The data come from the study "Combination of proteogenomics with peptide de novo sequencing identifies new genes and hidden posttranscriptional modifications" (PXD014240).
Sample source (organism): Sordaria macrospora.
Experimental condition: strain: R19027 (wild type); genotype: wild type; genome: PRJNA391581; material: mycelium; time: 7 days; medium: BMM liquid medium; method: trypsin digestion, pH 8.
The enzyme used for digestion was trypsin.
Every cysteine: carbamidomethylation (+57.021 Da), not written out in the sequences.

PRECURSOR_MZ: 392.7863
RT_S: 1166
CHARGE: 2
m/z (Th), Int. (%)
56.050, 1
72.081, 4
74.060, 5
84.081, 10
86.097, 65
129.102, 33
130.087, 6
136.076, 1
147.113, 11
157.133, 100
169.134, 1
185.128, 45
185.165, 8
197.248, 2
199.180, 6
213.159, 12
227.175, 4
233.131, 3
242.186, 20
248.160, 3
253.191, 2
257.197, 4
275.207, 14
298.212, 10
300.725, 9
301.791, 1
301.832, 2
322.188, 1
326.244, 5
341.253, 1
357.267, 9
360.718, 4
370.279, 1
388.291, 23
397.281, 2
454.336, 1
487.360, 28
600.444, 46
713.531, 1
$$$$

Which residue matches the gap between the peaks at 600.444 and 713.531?
The interval measures 113.087 and matches leucine or isoleucine (L/I), residue mass 113.084.

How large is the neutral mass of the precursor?
Mass (neutral) 783.558 Da, computed as (m/z − 1.00728) × 2.

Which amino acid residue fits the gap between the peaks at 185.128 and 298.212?
gap=113.084; residue=leucine or isoleucine (L/I); residue mass=113.084

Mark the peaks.
imm V 72.081 | imm K-NH3 84.081 | imm L/I 86.097 | y1-H2O 129.102 | y1-NH3 130.087 | y1 147.113 | a2 157.133 | b2 185.128 | int(LV-CO) 185.165 | int(LL-CO) 199.180 | int(LV) 213.159 | int(LL) 227.175 | int(LK) 242.186 | y2-H2O 257.197 | y2 275.207 | b3 298.212 | y5++ 300.725 | int(LLV) 326.244 | int(VLK) 341.253 | y6++ 357.267 | y3-H2O 370.279 | y3 388.291 | b4 397.281 | int(LVLK) 454.336 | y4 487.360 | y5 600.444 | y6 713.531

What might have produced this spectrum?
ALLVLKK
Assignment confidence: almost certain

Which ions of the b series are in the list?
b2, b3 and b4.

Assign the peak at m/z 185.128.
m/z 185.128 represents b2, namely the first 2 residues (AL), charge 1+.

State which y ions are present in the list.
y1, y2, y3, y4, y5 and y6.